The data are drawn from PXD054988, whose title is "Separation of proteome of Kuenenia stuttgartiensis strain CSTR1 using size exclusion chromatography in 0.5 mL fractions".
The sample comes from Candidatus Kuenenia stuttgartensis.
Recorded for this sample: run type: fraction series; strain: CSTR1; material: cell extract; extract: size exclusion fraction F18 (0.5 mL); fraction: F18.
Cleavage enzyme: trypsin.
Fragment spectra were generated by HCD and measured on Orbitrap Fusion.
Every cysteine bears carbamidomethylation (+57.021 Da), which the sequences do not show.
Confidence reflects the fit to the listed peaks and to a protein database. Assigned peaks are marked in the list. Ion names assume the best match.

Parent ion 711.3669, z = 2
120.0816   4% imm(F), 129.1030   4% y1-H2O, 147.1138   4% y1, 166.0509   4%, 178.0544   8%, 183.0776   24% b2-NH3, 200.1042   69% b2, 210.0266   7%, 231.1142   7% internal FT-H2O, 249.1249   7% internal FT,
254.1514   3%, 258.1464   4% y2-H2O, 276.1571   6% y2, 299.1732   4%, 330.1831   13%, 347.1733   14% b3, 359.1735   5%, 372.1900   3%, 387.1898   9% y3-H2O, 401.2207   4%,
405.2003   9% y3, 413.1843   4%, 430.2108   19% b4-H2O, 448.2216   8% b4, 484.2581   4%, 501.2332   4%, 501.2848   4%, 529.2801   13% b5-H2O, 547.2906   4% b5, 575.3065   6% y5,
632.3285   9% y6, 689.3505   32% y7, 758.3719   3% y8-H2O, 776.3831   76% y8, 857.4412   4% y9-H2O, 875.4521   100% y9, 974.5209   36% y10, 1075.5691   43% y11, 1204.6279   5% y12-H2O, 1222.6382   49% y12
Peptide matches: {"AQFTVVSGGGIEEK": 0.99}
Modified residues: none
Formula: C62H100N16O22
Mass error: -0.4 ppm
Share of listed intensity explained: 89%
Bonds covered: 11 of 13
Order not fixed by the main ion series: A1-Q2, G10-I11